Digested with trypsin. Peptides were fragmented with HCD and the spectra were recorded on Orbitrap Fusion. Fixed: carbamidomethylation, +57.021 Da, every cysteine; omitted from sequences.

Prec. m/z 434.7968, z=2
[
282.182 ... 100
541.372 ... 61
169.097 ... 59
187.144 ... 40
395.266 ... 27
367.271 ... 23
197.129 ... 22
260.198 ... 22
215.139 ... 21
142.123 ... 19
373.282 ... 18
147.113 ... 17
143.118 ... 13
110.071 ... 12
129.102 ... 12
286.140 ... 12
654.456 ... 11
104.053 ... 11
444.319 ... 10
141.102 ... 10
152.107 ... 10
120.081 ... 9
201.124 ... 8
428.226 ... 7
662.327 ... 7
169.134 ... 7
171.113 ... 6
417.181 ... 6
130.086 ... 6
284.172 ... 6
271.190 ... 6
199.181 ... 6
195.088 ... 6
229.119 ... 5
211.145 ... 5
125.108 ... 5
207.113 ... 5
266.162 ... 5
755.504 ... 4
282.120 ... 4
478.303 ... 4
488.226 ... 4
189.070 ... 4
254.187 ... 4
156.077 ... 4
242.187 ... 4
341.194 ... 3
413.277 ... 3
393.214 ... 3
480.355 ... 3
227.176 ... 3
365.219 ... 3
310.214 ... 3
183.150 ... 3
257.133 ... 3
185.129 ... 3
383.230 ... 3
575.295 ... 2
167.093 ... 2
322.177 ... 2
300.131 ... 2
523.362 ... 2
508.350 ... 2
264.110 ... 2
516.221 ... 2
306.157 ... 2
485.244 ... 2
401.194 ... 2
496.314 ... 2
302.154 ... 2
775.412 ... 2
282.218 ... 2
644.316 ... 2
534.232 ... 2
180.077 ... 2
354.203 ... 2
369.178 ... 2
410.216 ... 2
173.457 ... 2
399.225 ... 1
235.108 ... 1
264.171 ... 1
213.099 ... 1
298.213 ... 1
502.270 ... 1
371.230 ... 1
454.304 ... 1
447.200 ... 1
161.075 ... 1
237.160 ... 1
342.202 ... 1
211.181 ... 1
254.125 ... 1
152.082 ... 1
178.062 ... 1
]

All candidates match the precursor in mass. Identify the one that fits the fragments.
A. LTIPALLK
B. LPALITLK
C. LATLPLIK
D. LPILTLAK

A, i.e. LTIPALLK. The matched b and y ions number 10 for A, 7 for B, 6 for C and 3 for D.

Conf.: 99%
Peak assignments:
- internal IPA, 282.182
- y5, 541.372
- a2, 187.144
- internal IPAL, 395.266
- b2-H2O, 197.129
- y2, 260.198
- b2, 215.139
- y3, 373.282
- y1, 147.113
- y1-H2O, 129.102
- y6, 654.456
- y4, 444.319
- y1-NH3, 130.086
- y5 2+, 271.190
- y7, 755.504
- b5-H2O, 478.303
- y2-H2O, 242.187
- b3-H2O, 310.214
- internal TIPA, 383.230
- b5, 496.314
- internal ALL, 298.213
Probable co-eluting peptide: MGIDLLSFSGHK, 3+, precursor 435.56. Ions: b2 189.070, y2 284.172, b3 302.154, y3 341.194, b4 417.181, y4 428.226, y5 575.295, y6 662.327, y7 775.412